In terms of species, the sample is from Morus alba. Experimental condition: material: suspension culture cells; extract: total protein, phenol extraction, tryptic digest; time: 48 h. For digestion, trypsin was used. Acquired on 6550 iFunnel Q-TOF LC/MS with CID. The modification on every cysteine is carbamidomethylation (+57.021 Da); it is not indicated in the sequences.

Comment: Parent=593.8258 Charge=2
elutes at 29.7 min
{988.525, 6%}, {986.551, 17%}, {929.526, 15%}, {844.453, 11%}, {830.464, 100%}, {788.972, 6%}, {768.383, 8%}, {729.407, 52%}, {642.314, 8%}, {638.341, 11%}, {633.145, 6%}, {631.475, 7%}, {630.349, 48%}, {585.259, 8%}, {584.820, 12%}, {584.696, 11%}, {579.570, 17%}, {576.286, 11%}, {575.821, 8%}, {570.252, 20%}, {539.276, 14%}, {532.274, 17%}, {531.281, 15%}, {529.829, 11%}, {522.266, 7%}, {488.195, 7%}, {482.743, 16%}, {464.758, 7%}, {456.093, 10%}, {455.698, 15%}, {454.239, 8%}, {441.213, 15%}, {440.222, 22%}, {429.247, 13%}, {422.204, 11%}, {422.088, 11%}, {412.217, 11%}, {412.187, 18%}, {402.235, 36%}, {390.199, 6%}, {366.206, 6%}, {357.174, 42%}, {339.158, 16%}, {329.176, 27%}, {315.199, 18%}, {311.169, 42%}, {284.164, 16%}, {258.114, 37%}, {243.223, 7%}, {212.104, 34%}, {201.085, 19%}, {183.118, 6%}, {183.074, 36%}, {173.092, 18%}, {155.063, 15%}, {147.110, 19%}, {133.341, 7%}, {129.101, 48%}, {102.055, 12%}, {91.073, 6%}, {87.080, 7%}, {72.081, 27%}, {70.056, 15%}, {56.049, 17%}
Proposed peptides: {"EAGVTVVESPAK": "probable, 90%"}
Monoisotopic mass: 1185.6241 Da
Backbone bonds with an ion: 9 of 11
From protein: Succinyl-CoA ligase [ADP-forming] subunit alpha-1 (L484_007390, W9QCQ9)
Assignments: [(72.081, "Imm-V"), (102.055, "a1"), (129.101, "y1-H2O"), (147.110, "y1"), (173.092, "a2"), (183.074, "b2-H2O"), (201.085, "b2"), (315.199, "y3"), (357.174, "b4"), (402.235, "y4"), (440.222, "b5-H2O"), (531.281, "y5"), (539.276, "b6-H2O"), (584.820, "prec-H2O^2"), (630.349, "y6"), (638.341, "b7-H2O"), (729.407, "y7"), (830.464, "y8"), (929.526, "y9"), (986.551, "y10")]